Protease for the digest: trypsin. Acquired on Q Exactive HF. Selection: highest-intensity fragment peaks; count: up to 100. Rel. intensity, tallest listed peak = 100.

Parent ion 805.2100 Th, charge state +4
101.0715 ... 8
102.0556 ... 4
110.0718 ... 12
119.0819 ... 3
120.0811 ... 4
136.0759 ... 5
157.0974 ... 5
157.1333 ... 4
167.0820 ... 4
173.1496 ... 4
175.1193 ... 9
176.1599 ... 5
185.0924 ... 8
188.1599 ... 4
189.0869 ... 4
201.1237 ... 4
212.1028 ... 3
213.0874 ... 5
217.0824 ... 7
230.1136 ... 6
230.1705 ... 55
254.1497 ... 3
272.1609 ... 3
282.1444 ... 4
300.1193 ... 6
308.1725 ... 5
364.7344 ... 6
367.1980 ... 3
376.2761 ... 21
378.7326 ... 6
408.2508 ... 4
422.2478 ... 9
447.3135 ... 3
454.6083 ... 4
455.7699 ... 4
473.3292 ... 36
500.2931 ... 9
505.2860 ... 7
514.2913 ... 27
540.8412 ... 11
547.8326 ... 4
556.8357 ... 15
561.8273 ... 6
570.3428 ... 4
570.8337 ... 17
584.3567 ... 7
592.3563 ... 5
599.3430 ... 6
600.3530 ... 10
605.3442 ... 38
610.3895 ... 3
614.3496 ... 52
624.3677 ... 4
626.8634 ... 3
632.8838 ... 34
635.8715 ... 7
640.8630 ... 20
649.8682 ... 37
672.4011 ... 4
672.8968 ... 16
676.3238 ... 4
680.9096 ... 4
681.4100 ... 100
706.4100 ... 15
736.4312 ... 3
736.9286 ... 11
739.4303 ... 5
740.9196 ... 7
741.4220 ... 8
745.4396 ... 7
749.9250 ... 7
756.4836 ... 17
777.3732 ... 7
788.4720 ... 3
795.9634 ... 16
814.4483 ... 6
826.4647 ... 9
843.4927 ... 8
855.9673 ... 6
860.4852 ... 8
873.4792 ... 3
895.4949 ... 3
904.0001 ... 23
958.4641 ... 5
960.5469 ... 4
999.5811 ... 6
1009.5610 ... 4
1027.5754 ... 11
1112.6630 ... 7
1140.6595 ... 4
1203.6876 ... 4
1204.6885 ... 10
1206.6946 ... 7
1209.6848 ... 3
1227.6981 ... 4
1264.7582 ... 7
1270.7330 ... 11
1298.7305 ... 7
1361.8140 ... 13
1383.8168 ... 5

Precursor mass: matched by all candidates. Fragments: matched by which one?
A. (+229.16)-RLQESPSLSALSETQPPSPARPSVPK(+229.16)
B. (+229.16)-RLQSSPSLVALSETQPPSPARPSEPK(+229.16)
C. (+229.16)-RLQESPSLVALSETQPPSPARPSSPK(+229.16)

It's A: (+229.16)-RLQESPSLSALSETQPPSPARPSVPK(+229.16). Totals of matched b and y ions: 29 for A, 3 for B and 11 for C.

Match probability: 0.99
Ions assigned: immonium Q 101.0715, immonium E 102.0556, int SP-CO 157.0974, int SP-H2O 167.0820, int SP 185.0924, int ES-CO 189.0869, int SL 201.1237, int TQ-H2O 212.1028, int ES 217.0824, int TQ 230.1136, tag ion 230.1705, int LSA-H2O 254.1497, int LSA 272.1609, int PPS 282.1444, y1 376.2761, b4++ 378.7326, b5++ 422.2478, y11+++ 454.6083, y2 473.3292, b7-H2O++ 505.2860, b7++ 514.2913, y8++ 540.8412, b8-H2O++ 561.8273, b8++ 570.8337, y9++ 584.3567, b9-H2O++ 605.3442, b3-NH3 610.3895, b9++ 614.3496, y10-NH3++ 624.3677, y10++ 632.8838, b10-H2O++ 640.8630, b10++ 649.8682, y11-H2O++ 672.4011, y11-NH3++ 672.8968, y11++ 681.4100, b11++ 706.4100, y12-H2O++ 736.4312, y12-NH3++ 736.9286, b4-NH3 739.4303, b12-H2O++ 740.9196, b12-H2O++ isotope 741.4220, y12++ 745.4396, b12++ 749.9250, y5 756.4836, y13++ 795.9634, b13++ 814.4483, b5-NH3 826.4647, b5 843.4927, b14-H2O++ 855.9673, y14++ 860.4852, y15-NH3++ 895.4949, y15++ 904.0001, y16++ 960.5469, a7 999.5811, b7-H2O 1009.5610, b7 1027.5754, a8 1112.6630, b8 1140.6595, b9-H2O 1209.6848, b9 1227.6981, y10 1264.7582, a10 1270.7330, b10 1298.7305, y11 1361.8140